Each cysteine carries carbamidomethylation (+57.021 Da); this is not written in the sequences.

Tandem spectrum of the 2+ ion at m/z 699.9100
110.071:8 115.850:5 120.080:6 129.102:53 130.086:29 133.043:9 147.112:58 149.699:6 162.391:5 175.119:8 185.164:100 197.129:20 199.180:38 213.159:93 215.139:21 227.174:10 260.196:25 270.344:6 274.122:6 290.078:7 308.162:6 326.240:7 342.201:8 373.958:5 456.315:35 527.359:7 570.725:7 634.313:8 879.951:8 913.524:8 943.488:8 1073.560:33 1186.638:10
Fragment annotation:
| m/z | ion |
|---|---|
| 185.164 | a2+ |
| 213.159 | b2+ |
| 147.112 | y1+ |
| 129.102 | y1-H2O+ |
| 199.180 | internal-LI-CO |
| 456.315 | y4+ |
| 1073.560 | y9+ |
| 130.086 | y1-NH3+ |
| 260.196 | y2+ |
| 197.129 | internal-PV |
| 227.174 | internal-LI |
| 1186.638 | y10+ |
| 133.043 | imm C(cam) |
| 913.524 | y8+ |
| 943.488 | b8+ |
| 326.240 | b3+ |
| 290.078 | internal-CE |
| 527.359 | y5+ |
| 274.122 | internal-IC |
Top candidate: VLICEEKAPVLK (very likely, 90%)
PTMs: only the fixed ones | Molecular formula: C63H111N15O18S | Monoisotopic mass: 1397.7952 Da | Bond coverage: 7 of 11

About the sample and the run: The sample under study is from Homo sapiens. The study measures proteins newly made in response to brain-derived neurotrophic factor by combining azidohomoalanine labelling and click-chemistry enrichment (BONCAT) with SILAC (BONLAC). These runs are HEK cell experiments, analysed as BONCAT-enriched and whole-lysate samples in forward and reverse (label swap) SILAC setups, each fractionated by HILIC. Conditions of this sample: material: cultured cells; fraction: HILIC fraction 10. Cleavage enzyme: trypsin. Fragmentation method: HCD.